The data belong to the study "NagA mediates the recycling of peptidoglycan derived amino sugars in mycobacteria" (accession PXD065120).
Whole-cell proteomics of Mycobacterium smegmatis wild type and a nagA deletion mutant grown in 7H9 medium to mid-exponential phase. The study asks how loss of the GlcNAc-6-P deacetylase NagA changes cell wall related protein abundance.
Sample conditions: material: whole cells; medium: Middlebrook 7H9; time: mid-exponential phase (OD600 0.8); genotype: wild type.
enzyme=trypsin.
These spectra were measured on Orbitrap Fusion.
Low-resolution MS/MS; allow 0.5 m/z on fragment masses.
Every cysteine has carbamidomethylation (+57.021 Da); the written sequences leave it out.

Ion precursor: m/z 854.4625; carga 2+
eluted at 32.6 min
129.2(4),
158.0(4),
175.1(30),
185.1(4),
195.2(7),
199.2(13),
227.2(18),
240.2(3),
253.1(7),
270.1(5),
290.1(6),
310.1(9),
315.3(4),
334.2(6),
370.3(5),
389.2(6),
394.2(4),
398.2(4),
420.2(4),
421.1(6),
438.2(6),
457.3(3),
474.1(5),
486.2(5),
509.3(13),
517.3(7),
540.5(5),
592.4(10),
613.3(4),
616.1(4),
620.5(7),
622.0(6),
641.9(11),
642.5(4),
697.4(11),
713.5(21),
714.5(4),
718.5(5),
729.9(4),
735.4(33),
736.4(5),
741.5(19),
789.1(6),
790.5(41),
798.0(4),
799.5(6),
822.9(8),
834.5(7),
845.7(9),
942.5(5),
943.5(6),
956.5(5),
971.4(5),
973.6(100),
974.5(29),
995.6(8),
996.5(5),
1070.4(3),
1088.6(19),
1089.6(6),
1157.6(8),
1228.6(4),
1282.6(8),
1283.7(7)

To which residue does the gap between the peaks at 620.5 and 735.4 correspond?
The difference is 114.9, which corresponds to aspartate (D), residue mass 115.0.

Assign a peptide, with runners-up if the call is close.
LLAQGHDPYPVKVDR, confident, 99%

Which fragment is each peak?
{"175.1": "y1", "290.1": "y2", "389.2": "y3", "517.3": "y4", "713.5": "y6", "973.6": "y8", "1088.6": "y9", "1282.6": "y11", "641.9": "y11²⁺", "741.5": "y13²⁺", "798.0": "y14²⁺", "227.2": "b2", "620.5": "b6", "735.4": "b7", "995.6": "b9", "956.5": "y8-NH3", "718.5": "b7-NH3", "199.2": "a2", "398.2": "a4", "592.4": "a6", "845.7": "parent-H2O²⁺", "714.5": "y6+i", "736.4": "b7+i", "974.5": "y8+i", "996.5": "b9+i", "1089.6": "y9+i", "1283.7": "y11+i"}